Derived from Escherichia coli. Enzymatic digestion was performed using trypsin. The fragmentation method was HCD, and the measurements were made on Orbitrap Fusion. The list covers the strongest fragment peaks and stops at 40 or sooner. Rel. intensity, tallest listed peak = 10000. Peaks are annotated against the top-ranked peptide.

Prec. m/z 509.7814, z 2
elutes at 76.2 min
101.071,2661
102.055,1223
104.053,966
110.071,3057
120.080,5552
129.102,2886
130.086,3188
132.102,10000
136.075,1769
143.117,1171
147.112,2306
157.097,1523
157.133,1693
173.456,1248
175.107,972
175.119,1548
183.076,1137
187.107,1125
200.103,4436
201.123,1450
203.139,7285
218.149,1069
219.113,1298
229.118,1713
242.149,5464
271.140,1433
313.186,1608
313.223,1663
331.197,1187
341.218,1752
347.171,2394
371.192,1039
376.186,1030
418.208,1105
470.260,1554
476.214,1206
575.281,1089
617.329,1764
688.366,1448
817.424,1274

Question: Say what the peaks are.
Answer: a2 at 101.071; E immonium at 102.055; F immonium at 120.080; y1 at 132.102; int. AQ at 200.103; int. VE-28 at 201.123; y2 at 203.139; int. FA at 219.113; int. VE at 229.118; b3 at 242.149; int. AQA at 271.140; y3-18 at 313.186; a4 at 313.223; y3 at 331.197; b4 at 341.218; int. FAQ at 347.171; int. VEF at 376.186; int. FAQA at 418.208; b5 at 470.260; int. EFAQ at 476.214; b6 at 617.329; b7 at 688.366

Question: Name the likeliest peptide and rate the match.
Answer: AGIVEFAQAL
Estimated probability: 99%

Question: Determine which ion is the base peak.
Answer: Assignment for m/z 132.102: y1, i.e. the last residue (L), charge 1+.